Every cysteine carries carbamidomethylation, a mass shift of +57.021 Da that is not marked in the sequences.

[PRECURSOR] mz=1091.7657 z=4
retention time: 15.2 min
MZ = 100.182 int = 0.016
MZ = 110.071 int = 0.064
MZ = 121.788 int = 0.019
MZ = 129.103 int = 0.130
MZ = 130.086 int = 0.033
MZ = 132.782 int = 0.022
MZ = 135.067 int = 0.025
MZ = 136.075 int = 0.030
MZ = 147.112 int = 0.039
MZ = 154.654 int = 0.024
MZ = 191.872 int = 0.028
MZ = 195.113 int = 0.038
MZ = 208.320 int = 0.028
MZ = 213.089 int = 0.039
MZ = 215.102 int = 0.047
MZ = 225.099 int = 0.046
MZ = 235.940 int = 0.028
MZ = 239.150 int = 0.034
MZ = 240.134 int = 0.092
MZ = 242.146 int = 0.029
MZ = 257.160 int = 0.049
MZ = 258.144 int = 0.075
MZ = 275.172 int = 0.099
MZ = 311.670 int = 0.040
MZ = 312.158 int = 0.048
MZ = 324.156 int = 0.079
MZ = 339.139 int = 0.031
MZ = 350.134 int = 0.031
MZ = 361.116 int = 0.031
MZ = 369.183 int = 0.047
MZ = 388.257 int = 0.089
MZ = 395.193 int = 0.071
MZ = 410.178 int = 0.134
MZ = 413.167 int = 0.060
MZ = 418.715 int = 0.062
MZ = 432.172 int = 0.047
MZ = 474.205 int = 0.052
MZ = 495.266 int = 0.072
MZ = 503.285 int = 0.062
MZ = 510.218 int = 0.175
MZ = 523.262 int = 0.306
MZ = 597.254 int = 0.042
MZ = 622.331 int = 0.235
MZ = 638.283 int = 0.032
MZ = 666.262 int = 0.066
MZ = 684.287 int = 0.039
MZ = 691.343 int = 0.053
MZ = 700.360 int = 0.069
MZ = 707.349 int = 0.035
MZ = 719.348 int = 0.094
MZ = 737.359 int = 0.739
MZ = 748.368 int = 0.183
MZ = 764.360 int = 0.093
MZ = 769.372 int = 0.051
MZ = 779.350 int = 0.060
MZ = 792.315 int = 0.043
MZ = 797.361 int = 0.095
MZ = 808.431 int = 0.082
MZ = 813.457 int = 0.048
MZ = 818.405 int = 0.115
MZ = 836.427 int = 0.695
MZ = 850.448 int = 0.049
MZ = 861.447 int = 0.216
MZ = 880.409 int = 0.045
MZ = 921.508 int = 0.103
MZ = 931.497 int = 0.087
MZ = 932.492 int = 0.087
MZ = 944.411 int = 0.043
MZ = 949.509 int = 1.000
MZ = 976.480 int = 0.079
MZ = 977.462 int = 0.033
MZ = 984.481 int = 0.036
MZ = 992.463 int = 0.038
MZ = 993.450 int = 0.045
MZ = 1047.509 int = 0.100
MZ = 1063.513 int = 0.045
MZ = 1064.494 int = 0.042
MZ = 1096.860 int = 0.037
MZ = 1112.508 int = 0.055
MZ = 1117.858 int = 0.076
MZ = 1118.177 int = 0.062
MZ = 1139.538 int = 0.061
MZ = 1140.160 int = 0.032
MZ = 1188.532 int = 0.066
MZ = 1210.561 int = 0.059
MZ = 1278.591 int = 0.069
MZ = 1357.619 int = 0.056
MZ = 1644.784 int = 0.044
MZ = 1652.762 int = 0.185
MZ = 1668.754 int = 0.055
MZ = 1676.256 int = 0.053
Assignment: HSNALVDVLPPEADSSIMM[+15.9949]LTSDQKPDVM[+15.9949]YADIGGMDIQK
Posterior probability: 40%
Alternative assignments: HSNALVDVLPPEADSSIM[+15.9949]MLTSDQKPDVM[+15.9949]YADIGGMDIQK (prob. 40%); HSNALVDVLPPEADSSIM[+15.9949]M[+15.9949]LTSDQKPDVMYADIGGMDIQK (prob. 20%)
Fragment annotation for the leading candidate:
110.071  immonium H
129.103  y(1)-18
130.086  y(1)-17
136.075  immonium Y
147.112  y(1)
195.113  int PP
213.089  int PD
215.102  int VD
225.099  b(2)
257.160  y(2)-18
258.144  y(2)-17
275.172  y(2)
311.670  b(6)(2+)
324.156  int PPE
339.139  b(3)
350.134  int YAD
361.116  int GGMD
369.183  b(7)(2+)
388.257  y(3)
395.193  int PPEA
410.178  b(4)
413.167  int PEAD
418.715  b(8)(2+)
432.172  int TSDQ
495.266  a(5)
503.285  y(4)
510.218  int PPEAD
523.262  b(5)
597.254  int PPEADS
622.331  b(6)
691.343  y(6)
719.348  b(7)-18
737.359  b(7)
748.368  y(7)
808.431  a(8)
818.405  b(8)-18
836.427  b(8)
861.447  y(8)
931.497  b(9)-18
932.492  b(9)-17
949.509  b(9)
976.480  y(9)
1047.509  y(10)
1210.561  y(11)
1357.619  y(12)
1668.754  y(15)

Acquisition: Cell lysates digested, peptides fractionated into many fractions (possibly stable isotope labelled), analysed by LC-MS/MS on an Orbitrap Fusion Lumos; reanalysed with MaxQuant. Recorded for this sample: material: cells. Enzyme: trypsin. Instrument | Orbitrap Fusion Lumos.